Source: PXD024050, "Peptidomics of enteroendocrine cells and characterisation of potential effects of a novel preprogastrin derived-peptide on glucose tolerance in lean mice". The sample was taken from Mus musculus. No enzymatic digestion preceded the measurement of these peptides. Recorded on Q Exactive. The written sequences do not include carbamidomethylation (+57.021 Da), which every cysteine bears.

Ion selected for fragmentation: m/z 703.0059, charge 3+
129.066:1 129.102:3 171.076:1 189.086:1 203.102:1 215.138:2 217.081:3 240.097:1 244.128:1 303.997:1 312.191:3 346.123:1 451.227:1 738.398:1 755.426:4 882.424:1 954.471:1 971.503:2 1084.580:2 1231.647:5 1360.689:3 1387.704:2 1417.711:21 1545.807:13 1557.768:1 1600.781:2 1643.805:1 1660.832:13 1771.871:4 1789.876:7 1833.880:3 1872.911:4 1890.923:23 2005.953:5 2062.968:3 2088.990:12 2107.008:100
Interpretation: TDTEDKGEFLSEGGGVRGPR [almost certain]
Intensity explained: 85% | Protein's organism: Mus musculus | Residues the ladder does not order: S11-E12, G13-R20
Matched peaks: 189.09 is a2+, 217.08 is b2+, 244.13 is int. DK, 346.12 is int. DTE, 738.40 is y8-NH3+, 755.43 is y8+, 954.47 is y10-NH3+, 971.50 is y10+, 1084.58 is y11+, 1231.65 is y12+, 1360.69 is y13+, 1417.71 is y14+, 1545.81 is y15+, 1643.81 is y16-NH3+, 1660.83 is y16+, 1771.87 is y17-H2O+, 1789.88 is y17+, 1872.91 is y18-H2O+, 1890.92 is y18+, 2005.95 is y19+, 2107.01 is parent+